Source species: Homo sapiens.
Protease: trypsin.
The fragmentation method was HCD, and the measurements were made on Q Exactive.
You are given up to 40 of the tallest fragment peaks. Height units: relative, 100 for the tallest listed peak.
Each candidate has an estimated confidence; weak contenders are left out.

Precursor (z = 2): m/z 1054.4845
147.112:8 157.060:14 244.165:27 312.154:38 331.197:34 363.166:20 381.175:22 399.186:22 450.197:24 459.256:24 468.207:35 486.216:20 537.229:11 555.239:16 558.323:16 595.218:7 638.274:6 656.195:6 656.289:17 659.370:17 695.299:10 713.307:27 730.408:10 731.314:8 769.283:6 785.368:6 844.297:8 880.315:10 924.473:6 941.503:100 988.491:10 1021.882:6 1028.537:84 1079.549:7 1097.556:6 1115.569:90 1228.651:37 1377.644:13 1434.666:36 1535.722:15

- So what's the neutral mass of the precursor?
  It is 2106.954 Da, since (m/z − 1.00728) × 2 gives that value.

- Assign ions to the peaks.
  147.11: y1
244.17: y2
312.15: b3
331.20: y3
381.18: b4-H2O
399.19: b4
459.26: y4
468.21: b5-H2O
486.22: b5
555.24: b6-H2O
558.32: y5
656.29: b7-H2O
659.37: y6
713.31: b8-H2O
730.41: y7
731.31: b8
880.32: b9
924.47: y9-NH3
941.50: y9
1028.54: y10
1097.56: y11-H2O
1115.57: y11
1228.65: y12
1377.64: y13
1434.67: y14
1535.72: y15

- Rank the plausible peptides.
  (-17.03)-QISSSSTGC(+45.99)LSSPNATVQSPK
Confidence in the match: very high

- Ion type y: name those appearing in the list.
  y1, y2, y3, y4, y5, y6, y7, y9, y10, y11, y12, y13, y14 and y15.

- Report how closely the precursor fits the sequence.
  The error is -0.8 ppm, given a calculated m/z of 1054.4854.

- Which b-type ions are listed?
  b3, b4, b5, b8 and b9.